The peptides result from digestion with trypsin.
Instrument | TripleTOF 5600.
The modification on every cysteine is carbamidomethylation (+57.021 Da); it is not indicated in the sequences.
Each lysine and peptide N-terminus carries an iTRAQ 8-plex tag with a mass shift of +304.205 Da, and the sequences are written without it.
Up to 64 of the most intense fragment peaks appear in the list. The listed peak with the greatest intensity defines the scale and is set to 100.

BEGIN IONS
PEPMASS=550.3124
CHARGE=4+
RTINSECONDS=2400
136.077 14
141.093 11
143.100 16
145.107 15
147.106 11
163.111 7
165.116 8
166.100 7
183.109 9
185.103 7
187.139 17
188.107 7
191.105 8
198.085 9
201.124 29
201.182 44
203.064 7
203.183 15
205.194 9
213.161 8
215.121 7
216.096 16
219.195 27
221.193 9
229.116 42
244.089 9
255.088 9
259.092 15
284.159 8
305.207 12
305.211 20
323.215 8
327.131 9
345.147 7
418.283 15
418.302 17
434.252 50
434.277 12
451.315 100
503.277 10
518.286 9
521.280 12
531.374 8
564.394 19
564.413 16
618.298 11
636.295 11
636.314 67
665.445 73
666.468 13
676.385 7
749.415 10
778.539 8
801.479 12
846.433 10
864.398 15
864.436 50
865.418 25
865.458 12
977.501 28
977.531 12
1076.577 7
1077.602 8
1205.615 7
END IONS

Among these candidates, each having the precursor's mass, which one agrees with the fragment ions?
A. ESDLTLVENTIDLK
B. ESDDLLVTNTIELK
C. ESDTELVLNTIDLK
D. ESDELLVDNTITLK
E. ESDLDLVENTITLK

Option E: ESDLDLVENTITLK. Series b and y, matched ions: 5 for A, 8 for B, 5 for C, 8 for D and 11 for E.

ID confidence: near certain, 99%
Annotation: y(1) (451.315) | y(2) (564.394) | y(3) (665.445) | y(4) (778.539) | b(1) (434.252) | b(2) (521.280) | b(3) (636.314) | b(5) (864.436) | b(6) (977.501) | b(7) (1076.577) | b(8) (1205.615) | b(2)-H2O (503.277) | b(3)-H2O (618.298) | cleaved tag (305.211)